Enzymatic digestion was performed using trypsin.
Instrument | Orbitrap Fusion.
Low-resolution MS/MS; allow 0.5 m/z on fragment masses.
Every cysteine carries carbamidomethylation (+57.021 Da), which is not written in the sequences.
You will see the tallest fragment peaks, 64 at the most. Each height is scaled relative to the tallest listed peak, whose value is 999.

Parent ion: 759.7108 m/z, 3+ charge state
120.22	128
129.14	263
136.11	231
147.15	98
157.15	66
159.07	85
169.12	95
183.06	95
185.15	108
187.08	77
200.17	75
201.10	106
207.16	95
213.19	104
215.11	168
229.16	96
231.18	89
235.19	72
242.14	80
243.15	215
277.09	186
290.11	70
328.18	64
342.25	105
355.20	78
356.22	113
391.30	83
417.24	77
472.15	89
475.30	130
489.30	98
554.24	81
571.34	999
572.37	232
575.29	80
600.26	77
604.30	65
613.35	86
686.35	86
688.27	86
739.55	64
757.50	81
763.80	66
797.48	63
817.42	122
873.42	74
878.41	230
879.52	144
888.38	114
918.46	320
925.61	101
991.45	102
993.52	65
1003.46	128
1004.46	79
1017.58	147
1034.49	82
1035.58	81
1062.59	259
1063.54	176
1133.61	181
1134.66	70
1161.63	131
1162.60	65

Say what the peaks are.
mz,ion
290.11,y2 +DR
571.34,y5 +PAI
686.35,y6 +D
757.50,y7 +A
888.38,y8 +M
1003.46,y9 +D
1017.58,y18(2+)
472.15,b4
600.26,b5 +Q
878.41,b7 +YD
991.45,b8 +L
1062.59,b9 +A
1161.63,b10 +V
157.15,y1-H2O
1034.49,a9
136.11,Imm-Y
572.37,y5 iso1
879.52,b7 iso1
1004.46,y9 iso1
1063.54,b9 iso1
1162.60,b10 iso1

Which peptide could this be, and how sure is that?
SRLDQYDLAVIDMADPAIDR
P(correct): 99%
Alternative assignments: none close